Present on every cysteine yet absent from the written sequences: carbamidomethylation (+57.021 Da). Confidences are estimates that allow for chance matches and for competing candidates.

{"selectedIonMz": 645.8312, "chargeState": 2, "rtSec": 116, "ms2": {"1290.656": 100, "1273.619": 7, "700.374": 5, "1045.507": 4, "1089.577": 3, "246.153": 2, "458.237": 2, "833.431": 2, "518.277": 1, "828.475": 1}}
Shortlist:
1) SNFNKGGKPDAR (prob. 90%)
Formula: C54H87N19O18 | Precursor error: +0.2 ppm | Share of listed intensity explained: 94% | Cleavages seen: 5 of 11 | From protein: Small ribosomal subunit protein uS3 (rpsC, A5FMZ4) | Residues the ladder does not order: S1-N2, F3-N4, G6-K8, P9-D10, A11-R12
Fragment assignments: 246.15 = y2, 458.24 = y4, 700.37 = y7, 828.48 = y8, 833.43 = b8, 1045.51 = b10, 1089.58 = y10, 1290.66 = prec

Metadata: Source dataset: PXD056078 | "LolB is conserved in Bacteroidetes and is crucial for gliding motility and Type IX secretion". Sample organism: Flavobacterium johnsoniae. The digest was prepared with trypsin. Instrument used: timsTOF Pro.